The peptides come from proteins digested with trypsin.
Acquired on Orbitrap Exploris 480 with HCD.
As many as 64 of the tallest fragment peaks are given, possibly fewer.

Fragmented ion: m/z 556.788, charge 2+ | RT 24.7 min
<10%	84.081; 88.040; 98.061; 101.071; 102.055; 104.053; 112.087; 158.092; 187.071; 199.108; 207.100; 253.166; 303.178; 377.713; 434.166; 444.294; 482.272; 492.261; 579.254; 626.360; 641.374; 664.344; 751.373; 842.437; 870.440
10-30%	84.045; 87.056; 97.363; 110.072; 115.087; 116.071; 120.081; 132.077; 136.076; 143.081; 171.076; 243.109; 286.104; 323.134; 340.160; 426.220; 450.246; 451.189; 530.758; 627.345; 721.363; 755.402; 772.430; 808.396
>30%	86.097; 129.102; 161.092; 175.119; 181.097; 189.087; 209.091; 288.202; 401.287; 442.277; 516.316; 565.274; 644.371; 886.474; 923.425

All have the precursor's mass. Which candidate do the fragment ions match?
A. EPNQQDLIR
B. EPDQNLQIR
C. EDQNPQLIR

Choice A (EPNQQDLIR).

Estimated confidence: very strong
Labelled peaks: 84.045 imm(E-H2O), 86.097 imm(L/I), 87.056 imm(N), 88.040 imm(D), 101.071 imm(Q), 102.055 a_1, 112.087 imm(R-NH3), 158.092 y_1-NH3, 175.119 y_1, 199.108 a_2, 209.091 b_2-H2O, 243.109 int. NQ, 288.202 y_2, 323.134 b_3-H2O, 340.160 int. PNQ, 377.713 y_6-H2O(2+), 401.287 y_3, 451.189 b_4-H2O, 492.261 y_8(2+), 516.316 y_4, 579.254 b_5-H2O, 626.360 y_5-H2O, 627.345 y_5-NH3, 644.371 y_5, 755.402 y_6-NH3, 772.430 y_6, 886.474 y_7